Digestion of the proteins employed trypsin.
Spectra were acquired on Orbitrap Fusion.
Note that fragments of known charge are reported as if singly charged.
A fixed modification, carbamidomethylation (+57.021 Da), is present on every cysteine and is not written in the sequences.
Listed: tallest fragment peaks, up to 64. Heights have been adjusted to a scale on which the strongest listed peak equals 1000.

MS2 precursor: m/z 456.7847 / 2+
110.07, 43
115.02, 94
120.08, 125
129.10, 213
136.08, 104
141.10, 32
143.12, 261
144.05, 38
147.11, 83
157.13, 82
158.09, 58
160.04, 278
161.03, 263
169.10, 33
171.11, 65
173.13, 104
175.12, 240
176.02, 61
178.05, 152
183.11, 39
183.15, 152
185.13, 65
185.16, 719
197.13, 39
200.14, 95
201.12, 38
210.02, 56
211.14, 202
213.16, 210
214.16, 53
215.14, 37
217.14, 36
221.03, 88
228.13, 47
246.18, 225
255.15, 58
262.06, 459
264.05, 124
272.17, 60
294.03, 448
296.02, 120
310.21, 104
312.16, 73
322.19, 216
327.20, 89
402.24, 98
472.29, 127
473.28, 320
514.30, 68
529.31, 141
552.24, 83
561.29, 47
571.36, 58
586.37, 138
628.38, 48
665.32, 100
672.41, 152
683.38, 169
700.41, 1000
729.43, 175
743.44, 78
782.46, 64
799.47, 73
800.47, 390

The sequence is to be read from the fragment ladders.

For precursor m/z 456.7847 and charge 2+: neutral mass 911.555 Da.

The y-ion series, read from the C-terminus, with a start of 19.018 (water plus a proton):
y1 175.12: +156.10 = R
y3 402.24: +227.12 = a gap that may be A + R, or L/I + N, or Q + V (this step gives no order)
y4 473.28: +71.04 = A
y5 586.37: +113.09 = L/I
y6 700.41: +114.04 = N
y7 799.47: +99.06 = V
Step from the last y ion to MH+: 113.09 = L/I

Reading the b ions from the N-terminus, with a proton (1.007) as the start:
b2 213.16: +212.15 = a gap that may be L/I + V (this step gives no order)
b3 327.20: +114.04 = N

These singly charged ions give only part of the sequence: LVNLA{227.12}R. Read L as L or I.

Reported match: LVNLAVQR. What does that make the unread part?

VQ weighs 227.127, for the gap of 227.12.
Peptide mass: 911.555 Da (calculated).

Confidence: 0.99
Ion assignments: 175.12 y1; 402.24 y3; 473.28 y4; 586.37 y5; 700.41 y6; 799.47 y7; 213.16 b2; 327.20 b3; 158.09 y1-NH3; 683.38 y6-NH3; 782.46 y7-NH3; 185.16 a2